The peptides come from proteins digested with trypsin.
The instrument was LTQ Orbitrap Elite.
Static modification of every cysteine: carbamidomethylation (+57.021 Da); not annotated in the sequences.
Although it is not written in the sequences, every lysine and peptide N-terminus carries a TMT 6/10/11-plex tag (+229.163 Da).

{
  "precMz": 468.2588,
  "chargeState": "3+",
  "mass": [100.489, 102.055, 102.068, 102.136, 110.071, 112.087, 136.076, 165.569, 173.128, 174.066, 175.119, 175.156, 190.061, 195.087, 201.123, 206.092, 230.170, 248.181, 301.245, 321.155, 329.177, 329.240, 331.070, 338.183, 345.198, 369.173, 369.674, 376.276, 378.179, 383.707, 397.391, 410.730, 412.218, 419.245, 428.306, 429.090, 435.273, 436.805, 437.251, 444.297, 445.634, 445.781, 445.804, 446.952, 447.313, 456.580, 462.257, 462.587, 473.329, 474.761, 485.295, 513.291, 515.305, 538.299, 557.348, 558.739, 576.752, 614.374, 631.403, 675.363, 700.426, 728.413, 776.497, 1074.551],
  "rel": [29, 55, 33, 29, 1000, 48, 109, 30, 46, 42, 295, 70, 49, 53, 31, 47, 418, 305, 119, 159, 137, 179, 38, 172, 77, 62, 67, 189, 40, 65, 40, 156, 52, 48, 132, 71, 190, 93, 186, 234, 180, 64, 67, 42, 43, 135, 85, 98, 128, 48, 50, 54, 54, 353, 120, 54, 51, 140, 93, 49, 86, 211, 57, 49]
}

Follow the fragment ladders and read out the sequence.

A precursor at m/z 468.2588 with charge 3+ means a neutral mass of 1401.755 Da.

Take water plus a proton (19.018) as the start and read the y series from the C-terminus:
y1 175.119: +156.101 = R
y2 338.183: +163.064 = Y
y3 437.251: +99.068 = V
y4 538.299: +101.048 = T
y5 675.363: +137.064 = H
Spacing between the final y ion and MH+: 727.40 = a gap of unknown composition

b ladder, starting at 1.007 for a proton, read from the N-terminus:
b1 329.240: +328.233 = V with the terminal +229.16
b2 428.306: +99.066 = V
b3 557.348: +129.042 = E
b4 614.374: +57.026 = G
b5 728.413: +114.039 = N

The matching sequence is VVEGNHTVYR, which has a calculated mass of 1401.757 Da.

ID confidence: high
Identified fragments: 102.055 is Imm-E; 110.071 is Imm-H; 112.087 is Imm-R-NH3; 136.076 is Imm-Y; 173.128 is internal TV-CO; 175.119 is y1+; 201.123 is internal TV; 230.170 is cleaved tag; 301.245 is a1+; 321.155 is y2-NH3+; 329.177 is y5-H2O++; 329.240 is b1+; 338.183 is y2+; 428.306 is b2+; 437.251 is y3+; 462.257 is p-H2O+++; 462.587 is p-NH3+++; 474.761 is b7-H2O++; 538.299 is y4+; 557.348 is b3+; 614.374 is b4+; 675.363 is y5+; 728.413 is b5+